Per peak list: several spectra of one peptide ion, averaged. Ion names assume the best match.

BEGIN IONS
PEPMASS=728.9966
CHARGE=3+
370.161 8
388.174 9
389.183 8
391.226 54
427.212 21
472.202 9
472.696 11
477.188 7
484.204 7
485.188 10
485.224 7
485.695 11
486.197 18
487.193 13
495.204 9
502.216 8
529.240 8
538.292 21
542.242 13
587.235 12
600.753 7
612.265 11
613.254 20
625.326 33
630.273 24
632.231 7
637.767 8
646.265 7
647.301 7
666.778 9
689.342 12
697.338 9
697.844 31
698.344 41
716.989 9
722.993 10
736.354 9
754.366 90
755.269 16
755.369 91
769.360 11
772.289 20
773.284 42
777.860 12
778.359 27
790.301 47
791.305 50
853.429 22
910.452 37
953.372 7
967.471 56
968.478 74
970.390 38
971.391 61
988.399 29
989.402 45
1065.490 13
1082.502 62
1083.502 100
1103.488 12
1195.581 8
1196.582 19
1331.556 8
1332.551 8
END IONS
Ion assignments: y3 = 391.226 | y4 = 538.292 | y5 = 625.326 | y6 = 754.366 | y7 = 853.429 | y7^2 = 427.212 | y8 = 910.452 | y9 = 967.471 | y10 = 1082.502 | y11 = 1195.581 | y13^2 = 697.338 | b5 = 388.174 | b7 = 632.231 | y6-H2O = 736.354 | y10-NH3 = 1065.490 | b5-H2O = 370.161 | b6-H2O = 485.188 | precursor-H2O^3 = 722.993
Interpretation: GTGTAN(deam)Q(deam)C(cam)PTIDGGVESFPFK [very strong]
Mods: deamidation on N6, deamidation on Q7 and carbamidomethylation on C8; Monoisotopic mass: 2183.9681 Da; Intensity explained: 32%; Order not shown by the fragments: G1-A5, N6-Q7, P9-T10, P19-K21

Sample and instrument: Species sampled: Zea mays. Frag. method: CID.